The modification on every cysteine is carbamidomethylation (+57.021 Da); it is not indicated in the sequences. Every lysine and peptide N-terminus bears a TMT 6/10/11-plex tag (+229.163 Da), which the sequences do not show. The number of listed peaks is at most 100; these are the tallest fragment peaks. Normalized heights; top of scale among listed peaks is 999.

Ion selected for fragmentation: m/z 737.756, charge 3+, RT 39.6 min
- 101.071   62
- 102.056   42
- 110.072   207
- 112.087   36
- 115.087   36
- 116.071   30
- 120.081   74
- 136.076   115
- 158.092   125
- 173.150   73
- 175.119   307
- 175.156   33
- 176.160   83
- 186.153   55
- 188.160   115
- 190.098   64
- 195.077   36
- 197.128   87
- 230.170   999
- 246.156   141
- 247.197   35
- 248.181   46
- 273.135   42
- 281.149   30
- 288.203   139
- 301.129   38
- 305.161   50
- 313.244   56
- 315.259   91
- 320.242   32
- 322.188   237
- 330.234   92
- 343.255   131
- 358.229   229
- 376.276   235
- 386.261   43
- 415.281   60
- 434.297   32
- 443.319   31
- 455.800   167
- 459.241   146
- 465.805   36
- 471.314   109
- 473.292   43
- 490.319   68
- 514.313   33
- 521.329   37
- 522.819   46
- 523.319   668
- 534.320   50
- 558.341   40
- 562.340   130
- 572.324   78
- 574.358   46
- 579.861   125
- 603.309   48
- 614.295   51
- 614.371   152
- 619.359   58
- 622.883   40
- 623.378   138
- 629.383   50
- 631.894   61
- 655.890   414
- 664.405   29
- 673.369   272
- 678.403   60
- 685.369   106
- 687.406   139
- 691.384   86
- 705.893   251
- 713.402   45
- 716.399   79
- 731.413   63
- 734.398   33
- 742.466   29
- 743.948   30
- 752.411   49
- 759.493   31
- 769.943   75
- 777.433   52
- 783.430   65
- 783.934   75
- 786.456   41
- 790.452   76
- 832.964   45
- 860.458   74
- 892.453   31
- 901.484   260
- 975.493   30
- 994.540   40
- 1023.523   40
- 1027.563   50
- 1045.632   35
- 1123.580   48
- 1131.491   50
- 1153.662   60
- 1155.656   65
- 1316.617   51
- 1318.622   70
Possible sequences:
- QLSDLN[Deamidated]YKVEGEK (prob. 99%)
Monoisotopic mass: 2210.2403 Da
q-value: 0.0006
Measured neutral mass: 2210.246 Da
Residues whose order the peaks leave open: G11-E12
Ions assigned: 101.071 (immonium Q); 102.056 (immonium E); 136.076 (immonium Y); 230.170 (tag ion); 330.234 (a1+); 358.229 (b1+); 376.276 (y1+); 443.319 (a2+); 471.314 (b2+); 558.341 (b3+); 562.340 (y3+); 574.358 (y6++); 655.890 (y7++); 673.369 (b4+); 691.384 (y4+); 713.402 (y8++); 769.943 (y9++); 786.456 (b5+); 790.452 (y5+); 901.484 (b6+)

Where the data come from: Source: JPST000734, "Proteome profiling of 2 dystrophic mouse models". Species: Mus musculus. The sample: strain: C57BL/6 background; material: tibialis anterior muscle; health: mixed: healthy and Duchenne muscular dystrophy models; time: 80 weeks of age; multiplexed genotypes: wild type, mdx, mdx52 (3 mice each); fraction: IEF fraction 34. The proteins had been digested by trypsin. Run on Q Exactive, fragmented with HCD.